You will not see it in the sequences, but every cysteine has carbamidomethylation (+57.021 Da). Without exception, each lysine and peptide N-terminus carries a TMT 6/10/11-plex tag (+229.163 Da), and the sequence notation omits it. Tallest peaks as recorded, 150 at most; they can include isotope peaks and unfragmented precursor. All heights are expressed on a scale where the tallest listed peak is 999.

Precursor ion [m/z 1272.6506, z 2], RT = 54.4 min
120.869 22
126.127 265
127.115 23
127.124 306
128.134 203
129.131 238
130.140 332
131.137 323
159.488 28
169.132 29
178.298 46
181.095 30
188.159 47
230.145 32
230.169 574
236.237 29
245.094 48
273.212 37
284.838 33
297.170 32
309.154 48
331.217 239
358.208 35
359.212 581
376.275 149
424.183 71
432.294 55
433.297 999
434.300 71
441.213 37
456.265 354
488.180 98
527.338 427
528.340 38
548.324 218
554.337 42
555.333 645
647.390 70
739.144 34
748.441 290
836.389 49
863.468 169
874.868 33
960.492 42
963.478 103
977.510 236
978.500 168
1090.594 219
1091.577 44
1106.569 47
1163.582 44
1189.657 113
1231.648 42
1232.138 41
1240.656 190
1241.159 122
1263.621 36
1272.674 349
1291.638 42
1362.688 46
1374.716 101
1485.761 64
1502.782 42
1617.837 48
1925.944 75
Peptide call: EPVPM[Oxidation]QDQGQVLNDTVDGK
Posterior probability: 99%
Next best: -
PTMs: oxidation on M5
Chemical formula: C102[13C]8H180N26[15N]2O38S
Calculated monoisotopic mass: 2543.2943 Da
Precursor error: -3.0 ppm
Intensity explained: 81%
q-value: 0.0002
Protein: Ras GTPase-activating protein 1 (Rasa1, E9PYG6)
Protein's organism: Mus musculus
Measured neutral mass: 2543.287 Da
Residues the ladder does not order: P4-Q6, D7-Q10
Ion assignments: 376.275 is y1 | 433.297 is y2 | 548.324 is y3 | 647.390 is y4 | 748.441 is y5 | 863.468 is y6 | 977.510 is y7 | 1090.594 is y8 | 1189.657 is y9 | 1617.837 is y13 | 359.212 is b1 | 456.265 is b2 | 555.333 is b3 | 960.492 is y7-NH3 | 1485.761 is y12-NH3 | 1106.569 is b8-CH4SO | 1163.582 is b9-CH4SO | 1291.638 is b10-CH4SO | 331.217 is a1 | 527.338 is a3 | 1240.656 is precursor-CH4SO²⁺ | 245.094 is internal PM[Oxidation] | 441.213 is internal PVPM[Oxidation] | 488.180 is internal PM[Oxidation]QD | 230.169 is whole tag | 126.127 is tag reporter | 127.124 is tag reporter | 128.134 is tag reporter | 129.131 is tag reporter | 130.140 is tag reporter | 131.137 is tag reporter | 434.300 is y2 iso1 | 528.340 is a3 iso1 | 1241.159 is precursor-CH4SO²⁺ iso1

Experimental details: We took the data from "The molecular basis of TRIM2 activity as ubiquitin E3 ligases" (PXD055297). Organisms in this study: Homo sapiens and Mus musculus. Sample details: method: TMT isobaric labelling, high pH reversed-phase fractionation, nanoLC-MS/MS DDA; fraction: fraction 7. The peptides come from proteins digested with trypsin. Fragmentation = HCD.